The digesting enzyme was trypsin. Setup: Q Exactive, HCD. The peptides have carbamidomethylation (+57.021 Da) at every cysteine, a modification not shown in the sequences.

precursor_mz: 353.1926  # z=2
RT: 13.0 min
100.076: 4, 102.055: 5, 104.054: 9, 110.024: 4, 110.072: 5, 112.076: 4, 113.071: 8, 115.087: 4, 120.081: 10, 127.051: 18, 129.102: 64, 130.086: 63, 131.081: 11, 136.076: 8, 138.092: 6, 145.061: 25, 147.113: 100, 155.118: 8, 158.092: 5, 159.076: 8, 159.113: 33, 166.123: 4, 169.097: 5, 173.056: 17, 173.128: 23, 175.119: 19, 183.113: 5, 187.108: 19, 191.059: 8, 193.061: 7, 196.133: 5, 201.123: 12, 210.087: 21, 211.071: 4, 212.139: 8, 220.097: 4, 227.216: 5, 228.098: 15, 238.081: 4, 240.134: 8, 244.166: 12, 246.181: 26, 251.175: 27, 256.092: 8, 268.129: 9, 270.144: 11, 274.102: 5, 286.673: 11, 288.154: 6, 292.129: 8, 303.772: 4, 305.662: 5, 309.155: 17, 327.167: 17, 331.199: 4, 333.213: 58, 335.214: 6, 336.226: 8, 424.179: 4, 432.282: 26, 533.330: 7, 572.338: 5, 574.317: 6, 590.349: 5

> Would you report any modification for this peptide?
No, none to report.

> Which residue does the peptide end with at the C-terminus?
K, lysine.

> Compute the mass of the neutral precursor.
The calculation (m/z − 1.00728) × 2 returns 704.371 Da.

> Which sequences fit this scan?
- DGTVSVK, near certain

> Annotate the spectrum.
y1 (147.113); y1-H2O (129.102); y1-NH3 (130.086); y3 (333.213); int. VS-CO (159.113); y2 (246.181); y4 (432.282); a2 (145.061); int. TV-CO (173.128); int. VS (187.108); b2 (173.056); int. TV (201.123); y6-H2O^2 (286.673); int. GT-CO (131.081); int. TVS-H2O (270.144); int. GT (159.076); b3-H2O (256.092); y5 (533.330); int. TVS (288.154); b3 (274.102); int. VS-H2O (169.097); y6-H2O (572.338); y6 (590.349); int. TV-H2O (183.113)

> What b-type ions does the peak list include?
b2 and b3.

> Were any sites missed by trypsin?
Missed cleavages: none.

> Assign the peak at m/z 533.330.
The peak at m/z 533.330 is y5: the last 5 residues (TVSVK), charge 1+.